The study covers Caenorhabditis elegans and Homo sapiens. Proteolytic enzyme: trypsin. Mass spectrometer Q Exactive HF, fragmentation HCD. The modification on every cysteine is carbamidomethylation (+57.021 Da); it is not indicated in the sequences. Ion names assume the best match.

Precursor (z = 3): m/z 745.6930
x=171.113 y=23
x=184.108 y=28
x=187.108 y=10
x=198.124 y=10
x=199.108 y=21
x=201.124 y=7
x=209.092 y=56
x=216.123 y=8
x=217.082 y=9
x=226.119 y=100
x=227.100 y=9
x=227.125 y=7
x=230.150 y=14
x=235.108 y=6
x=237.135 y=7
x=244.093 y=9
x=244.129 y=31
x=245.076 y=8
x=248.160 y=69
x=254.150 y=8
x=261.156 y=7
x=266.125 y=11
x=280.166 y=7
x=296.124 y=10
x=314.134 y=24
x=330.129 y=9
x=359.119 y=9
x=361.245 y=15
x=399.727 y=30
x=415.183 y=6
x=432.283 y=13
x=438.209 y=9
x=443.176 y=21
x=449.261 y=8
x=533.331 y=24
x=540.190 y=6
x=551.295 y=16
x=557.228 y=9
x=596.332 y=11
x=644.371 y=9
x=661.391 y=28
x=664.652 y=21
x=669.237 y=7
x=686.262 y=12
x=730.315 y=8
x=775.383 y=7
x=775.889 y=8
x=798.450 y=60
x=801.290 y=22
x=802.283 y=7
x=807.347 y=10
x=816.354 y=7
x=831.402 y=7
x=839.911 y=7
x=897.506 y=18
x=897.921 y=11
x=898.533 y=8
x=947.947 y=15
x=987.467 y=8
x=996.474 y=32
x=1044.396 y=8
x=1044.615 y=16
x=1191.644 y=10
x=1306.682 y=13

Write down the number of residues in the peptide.
Its length is 19 residues.

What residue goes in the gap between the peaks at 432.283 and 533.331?
Here the gap is 101.048, a match for threonine (T) with its residue mass of 101.048.

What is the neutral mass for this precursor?
Evaluating 3 × (m/z − 1.00728) gives 2234.057 Da.

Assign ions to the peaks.
171.113,internal-PT-28
199.108,internal-PT
217.082,internal-TD
226.119,b2-18
227.100,b2-17
227.125,b2-18 isotope
230.150,y2-18
237.135,internal-VH
244.093,internal-EN
244.129,b2
245.076,internal-DE
248.160,y2
266.125,internal-HQ
296.124,internal-PTD-18
314.134,internal-PTD
359.119,internal-DEN
361.245,y3
399.727,y7(2+)
432.283,y4
438.209,internal-HQTA
443.176,internal-PTDE
449.261,y8(2+)
533.331,y5
596.332,y10(2+)
644.371,y6-17
661.391,y6
664.652,y17(3+)
686.262,internal-PTDENE
775.383,y13(2+)
775.889,y13(2+) isotope
798.450,y7
831.402,y14-17(2+)
839.911,y14(2+)
897.506,y8
947.947,y16(2+)
987.467,y17-18(2+)
996.474,y17(2+)
1191.644,y10
1306.682,y11

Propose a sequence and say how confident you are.
DKPTDENEDFFVHQTAITK (prob. 0.99)